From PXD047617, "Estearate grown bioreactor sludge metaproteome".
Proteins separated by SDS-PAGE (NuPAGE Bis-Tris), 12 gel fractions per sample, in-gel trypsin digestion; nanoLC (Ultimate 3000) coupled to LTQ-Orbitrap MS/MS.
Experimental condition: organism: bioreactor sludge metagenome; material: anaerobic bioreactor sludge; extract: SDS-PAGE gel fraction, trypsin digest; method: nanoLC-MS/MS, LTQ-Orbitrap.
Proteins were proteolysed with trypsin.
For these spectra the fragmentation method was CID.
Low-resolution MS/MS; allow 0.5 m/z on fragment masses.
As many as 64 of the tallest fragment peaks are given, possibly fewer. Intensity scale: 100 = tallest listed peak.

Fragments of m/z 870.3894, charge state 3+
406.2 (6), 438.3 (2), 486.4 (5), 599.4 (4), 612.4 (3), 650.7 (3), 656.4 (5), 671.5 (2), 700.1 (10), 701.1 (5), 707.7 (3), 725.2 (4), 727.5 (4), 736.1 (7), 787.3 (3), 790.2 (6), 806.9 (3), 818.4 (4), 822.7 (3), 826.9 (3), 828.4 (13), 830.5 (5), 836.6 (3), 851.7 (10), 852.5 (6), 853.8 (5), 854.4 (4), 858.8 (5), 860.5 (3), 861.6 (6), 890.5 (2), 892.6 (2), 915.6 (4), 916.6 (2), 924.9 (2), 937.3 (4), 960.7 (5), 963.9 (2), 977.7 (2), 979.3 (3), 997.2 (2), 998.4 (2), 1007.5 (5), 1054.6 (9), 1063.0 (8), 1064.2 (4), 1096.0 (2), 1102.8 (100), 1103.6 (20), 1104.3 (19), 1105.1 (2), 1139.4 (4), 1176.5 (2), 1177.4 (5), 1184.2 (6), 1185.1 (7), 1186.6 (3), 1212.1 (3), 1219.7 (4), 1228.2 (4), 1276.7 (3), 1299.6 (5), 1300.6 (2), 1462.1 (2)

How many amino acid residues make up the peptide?
Peptide length = 25 residues.

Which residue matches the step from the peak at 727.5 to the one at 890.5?
Between the peaks lies a gap of 163.0, matching tyrosine (Y), for which the residue mass is 163.1.

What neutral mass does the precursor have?
It is 2608.146 Da, since (m/z − 1.00728) × 3 gives that value.

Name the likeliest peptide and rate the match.
GANYPNYAM[Oxidation]NVGHQGEYAGITSAAH
Reliability: near certain

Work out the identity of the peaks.
1102.8 (y21^2+); 1104.3 (b21-H2O^2+); 700.1 (y14^2+); 406.2 (b4); 1184.2 (y22^2+); 656.4 (y7); 915.6 (y18^2+); 727.5 (y8); 860.5 (b16^2+); 1276.7 (y24^2+); 977.7 (b18^2+); 890.5 (y9); 671.5 (y13^2+)

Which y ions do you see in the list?
y7, y8, y9, y13, y14, y18, y21, y22 and y24.

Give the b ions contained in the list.
b4, b16 and b18.